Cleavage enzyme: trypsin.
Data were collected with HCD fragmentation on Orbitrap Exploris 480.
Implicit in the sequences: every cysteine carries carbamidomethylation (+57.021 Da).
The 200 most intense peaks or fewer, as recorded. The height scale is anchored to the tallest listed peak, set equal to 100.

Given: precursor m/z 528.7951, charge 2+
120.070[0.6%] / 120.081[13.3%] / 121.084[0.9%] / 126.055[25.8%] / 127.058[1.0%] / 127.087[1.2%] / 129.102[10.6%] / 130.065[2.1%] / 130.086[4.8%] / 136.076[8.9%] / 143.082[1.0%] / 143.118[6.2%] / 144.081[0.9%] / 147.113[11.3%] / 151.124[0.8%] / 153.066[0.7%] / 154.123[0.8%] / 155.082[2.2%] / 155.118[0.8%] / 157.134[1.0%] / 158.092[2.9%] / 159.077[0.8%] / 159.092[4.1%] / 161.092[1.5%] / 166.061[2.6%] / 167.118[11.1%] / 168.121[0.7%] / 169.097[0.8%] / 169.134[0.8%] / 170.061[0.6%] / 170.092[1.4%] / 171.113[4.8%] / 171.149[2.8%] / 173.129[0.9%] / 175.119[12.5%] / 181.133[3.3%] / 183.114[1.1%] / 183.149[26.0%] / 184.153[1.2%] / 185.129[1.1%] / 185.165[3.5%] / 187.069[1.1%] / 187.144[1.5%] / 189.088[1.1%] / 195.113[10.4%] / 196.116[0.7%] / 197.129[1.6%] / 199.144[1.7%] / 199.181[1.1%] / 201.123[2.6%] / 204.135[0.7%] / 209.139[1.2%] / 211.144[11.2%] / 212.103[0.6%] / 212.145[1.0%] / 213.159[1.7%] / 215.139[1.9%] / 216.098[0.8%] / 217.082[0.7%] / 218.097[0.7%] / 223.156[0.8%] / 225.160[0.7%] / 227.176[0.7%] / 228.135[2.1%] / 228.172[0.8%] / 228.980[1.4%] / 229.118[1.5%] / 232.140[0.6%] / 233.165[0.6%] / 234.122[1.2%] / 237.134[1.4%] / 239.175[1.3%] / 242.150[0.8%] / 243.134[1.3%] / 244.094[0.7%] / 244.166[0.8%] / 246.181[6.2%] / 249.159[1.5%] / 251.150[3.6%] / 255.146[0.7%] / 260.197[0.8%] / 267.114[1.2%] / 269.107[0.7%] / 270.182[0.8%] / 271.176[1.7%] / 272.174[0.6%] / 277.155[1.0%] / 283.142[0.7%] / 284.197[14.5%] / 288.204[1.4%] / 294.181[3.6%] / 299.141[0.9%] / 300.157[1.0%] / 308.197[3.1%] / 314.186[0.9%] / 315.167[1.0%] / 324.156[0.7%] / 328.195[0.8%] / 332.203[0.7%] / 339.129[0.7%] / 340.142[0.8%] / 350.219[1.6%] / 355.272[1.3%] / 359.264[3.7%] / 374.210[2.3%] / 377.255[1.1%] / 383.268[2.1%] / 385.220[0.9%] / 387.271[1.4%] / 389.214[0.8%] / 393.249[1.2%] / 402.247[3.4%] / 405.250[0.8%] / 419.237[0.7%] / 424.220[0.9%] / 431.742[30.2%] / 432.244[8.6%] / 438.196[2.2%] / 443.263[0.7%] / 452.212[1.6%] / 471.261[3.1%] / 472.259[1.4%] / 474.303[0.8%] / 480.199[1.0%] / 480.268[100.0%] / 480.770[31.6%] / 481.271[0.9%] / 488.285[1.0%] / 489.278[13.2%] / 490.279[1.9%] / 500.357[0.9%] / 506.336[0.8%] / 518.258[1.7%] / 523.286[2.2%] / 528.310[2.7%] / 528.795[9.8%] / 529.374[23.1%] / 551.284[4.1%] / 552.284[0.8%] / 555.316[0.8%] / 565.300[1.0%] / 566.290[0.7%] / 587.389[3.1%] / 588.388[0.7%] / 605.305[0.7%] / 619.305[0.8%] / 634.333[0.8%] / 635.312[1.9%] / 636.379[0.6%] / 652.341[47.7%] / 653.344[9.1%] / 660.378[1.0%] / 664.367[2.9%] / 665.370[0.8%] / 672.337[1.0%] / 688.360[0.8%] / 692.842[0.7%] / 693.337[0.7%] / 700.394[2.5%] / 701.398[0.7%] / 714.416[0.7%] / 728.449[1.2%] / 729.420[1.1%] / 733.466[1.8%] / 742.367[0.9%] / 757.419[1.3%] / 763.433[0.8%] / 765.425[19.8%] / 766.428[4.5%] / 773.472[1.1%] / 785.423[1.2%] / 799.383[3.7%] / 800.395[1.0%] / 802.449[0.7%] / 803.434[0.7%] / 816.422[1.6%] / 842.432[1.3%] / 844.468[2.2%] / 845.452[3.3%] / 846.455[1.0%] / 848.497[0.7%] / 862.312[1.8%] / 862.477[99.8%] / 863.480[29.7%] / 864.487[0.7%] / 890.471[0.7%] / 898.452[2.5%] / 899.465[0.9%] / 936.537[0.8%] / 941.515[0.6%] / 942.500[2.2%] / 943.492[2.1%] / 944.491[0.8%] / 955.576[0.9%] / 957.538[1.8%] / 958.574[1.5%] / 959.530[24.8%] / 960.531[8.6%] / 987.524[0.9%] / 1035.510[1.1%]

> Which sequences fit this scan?
1. PPPIYSGGLR [99%]

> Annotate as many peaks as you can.
136.08 -> Imm-Y | 143.12 -> internal GL-CO | 158.09 -> y1-NH3 | 167.12 -> a2 | 168.12 -> a2 isotope | 171.11 -> internal GL | 175.12 -> y1 | 183.15 -> internal PI-CO | 184.15 -> internal PI-CO isotope | 195.11 -> b2 | 196.12 -> b2 isotope | 211.14 -> internal PI | 212.15 -> internal PI isotope | 228.14 -> internal GGL | 249.16 -> internal IY-CO | 271.18 -> y2-NH3 | 277.16 -> internal IY | 288.20 -> y2 | 308.20 -> internal PPI | 315.17 -> internal SGGL | 328.20 -> y3-NH3 | 374.21 -> y7-H2O 2+ | 377.26 -> a4 | 385.22 -> y4-NH3 | 402.25 -> y4 | 405.25 -> b4 | 431.74 -> y8 2+ | 432.24 -> y8 2+ isotope | 471.26 -> internal PPIY | 480.27 -> y9 2+ | 480.77 -> y9 2+ isotope | 481.27 -> y9 2+ 2nd isotope | 489.28 -> y5 | 490.28 -> y5 isotope | 518.26 -> internal PIYSG | 528.80 -> precursor 2+ | 634.33 -> y6-H2O | 635.31 -> y6-NH3 | 652.34 -> y6 | 653.34 -> y6 isotope | 765.43 -> y7 | 766.43 -> y7 isotope | 844.47 -> y8-H2O | 845.45 -> y8-NH3 | 846.46 -> y8-NH3 isotope | 862.48 -> y8 | 863.48 -> y8 isotope | 864.49 -> y8 2nd isotope | 941.52 -> y9-H2O | 942.50 -> y9-NH3 | 959.53 -> y9 | 960.53 -> y9 isotope

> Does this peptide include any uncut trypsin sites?
It has none.

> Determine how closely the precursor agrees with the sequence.
The deviation from the calculated m/z of 528.7955 is -0.7 ppm.

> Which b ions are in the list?
b2 and b4.